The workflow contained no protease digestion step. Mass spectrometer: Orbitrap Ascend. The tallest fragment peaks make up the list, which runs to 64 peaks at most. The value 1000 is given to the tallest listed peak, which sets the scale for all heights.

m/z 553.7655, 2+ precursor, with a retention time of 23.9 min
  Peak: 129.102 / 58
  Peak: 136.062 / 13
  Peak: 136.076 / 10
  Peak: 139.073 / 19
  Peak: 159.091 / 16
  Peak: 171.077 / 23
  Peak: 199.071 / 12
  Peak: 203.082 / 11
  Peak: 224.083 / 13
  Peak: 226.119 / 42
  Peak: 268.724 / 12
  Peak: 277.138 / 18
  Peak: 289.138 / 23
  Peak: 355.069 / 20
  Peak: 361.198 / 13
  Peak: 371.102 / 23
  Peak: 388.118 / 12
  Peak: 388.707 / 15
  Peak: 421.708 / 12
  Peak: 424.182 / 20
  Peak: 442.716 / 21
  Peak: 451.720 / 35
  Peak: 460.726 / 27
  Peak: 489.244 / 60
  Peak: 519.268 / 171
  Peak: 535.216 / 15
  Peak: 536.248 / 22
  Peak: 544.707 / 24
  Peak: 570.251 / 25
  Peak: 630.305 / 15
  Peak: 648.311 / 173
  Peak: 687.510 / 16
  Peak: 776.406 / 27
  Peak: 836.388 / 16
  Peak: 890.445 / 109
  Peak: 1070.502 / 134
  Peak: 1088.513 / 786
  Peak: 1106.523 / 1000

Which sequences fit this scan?
ESNKEGTRW [99%]

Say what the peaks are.
W immonium at 159.091, b2-H2O at 199.071, y2 at 361.198, y6²⁺ at 388.707, b8-H2O²⁺ at 442.716, b8²⁺ at 451.720, y8²⁺ at 489.244, y4 at 519.268, b5-H2O at 570.251, y5-H2O at 630.305, y5 at 648.311, y6 at 776.406, y7 at 890.445, precursor at 1106.523

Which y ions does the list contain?
y2, y4, y5, y6, y7 and y8.